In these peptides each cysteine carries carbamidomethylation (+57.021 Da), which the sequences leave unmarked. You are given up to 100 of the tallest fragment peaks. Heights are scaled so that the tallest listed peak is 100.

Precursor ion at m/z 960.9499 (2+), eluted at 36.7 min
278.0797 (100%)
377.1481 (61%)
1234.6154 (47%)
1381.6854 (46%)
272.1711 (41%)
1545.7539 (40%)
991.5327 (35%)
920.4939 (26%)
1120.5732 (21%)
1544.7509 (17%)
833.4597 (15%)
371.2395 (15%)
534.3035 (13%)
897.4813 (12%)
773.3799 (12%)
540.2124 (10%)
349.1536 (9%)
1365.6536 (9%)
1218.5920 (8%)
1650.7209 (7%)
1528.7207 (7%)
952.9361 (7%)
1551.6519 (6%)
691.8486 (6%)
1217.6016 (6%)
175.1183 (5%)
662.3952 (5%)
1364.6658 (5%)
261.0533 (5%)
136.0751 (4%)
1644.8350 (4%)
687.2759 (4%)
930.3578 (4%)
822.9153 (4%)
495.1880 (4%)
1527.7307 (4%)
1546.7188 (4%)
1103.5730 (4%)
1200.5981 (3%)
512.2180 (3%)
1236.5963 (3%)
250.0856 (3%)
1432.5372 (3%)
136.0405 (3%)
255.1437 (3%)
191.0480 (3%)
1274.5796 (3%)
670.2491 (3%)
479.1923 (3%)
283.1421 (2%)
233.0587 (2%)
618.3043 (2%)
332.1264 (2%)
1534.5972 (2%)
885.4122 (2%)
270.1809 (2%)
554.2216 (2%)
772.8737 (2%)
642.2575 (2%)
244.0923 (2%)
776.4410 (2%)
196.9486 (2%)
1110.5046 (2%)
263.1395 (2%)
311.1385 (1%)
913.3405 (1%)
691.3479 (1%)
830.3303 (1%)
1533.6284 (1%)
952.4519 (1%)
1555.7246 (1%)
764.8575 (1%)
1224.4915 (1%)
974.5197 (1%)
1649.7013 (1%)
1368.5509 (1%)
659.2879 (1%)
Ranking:
* M[Dioxidation]NVYFNEASGNKYVPR [fairly high, 85%]
* something else [very low, 15%]
Modified residues: dioxidation on M1
Monoisotopic mass: 1919.8836 Da
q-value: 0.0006
Source protein: Tubulin beta chain (SMACR_00640, A0A8S8ZB69)
Location: 1-16
Protein's organism: Sordaria macrospora
Residues the ladder does not order: M1-N2
Peaks accounted for: 175.12 is y1 +R, 272.17 is y2 +P, 371.24 is y3 +V, 534.30 is y4 +Y, 662.40 is y5 +K, 776.44 is y6 +N, 833.46 is y7 +G, 920.49 is y8 +S, 991.53 is y9 +A, 1120.57 is y10 +E, 1234.62 is y11 +N, 1381.69 is y12 +F, 691.35 is y12^2, 1544.75 is y13 +Y, 772.87 is y13^2, 278.08 is b2 +M[Dioxidation]N, 377.15 is b3 +V, 540.21 is b4 +Y, 687.28 is b5 +F, 930.36 is b7 +NE, 255.14 is y2-17, 1217.60 is y11-17, 1364.67 is y12-17, 1527.73 is y13-17, 261.05 is b2-17, 670.25 is b5-17, 913.34 is b7-17, 1533.63 is b13-17, 136.04 is a1, 250.09 is a2, 349.15 is a3, 512.22 is a4, 659.29 is a5, 244.09 is int. NE, 263.14 is int. VY, 283.14 is int. YF-28, 311.14 is int. YF, 554.22 is int. YFNE, 136.08 is immonium Y

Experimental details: Taxonomy: Sordaria macrospora. Recorded for this sample: strain: R19027 (wild type); genotype: wild type; genome: PRJNA391581; material: mycelium; time: 7 days; medium: BMM liquid medium; method: trypsin digestion, pH 8. The digestion used trypsin.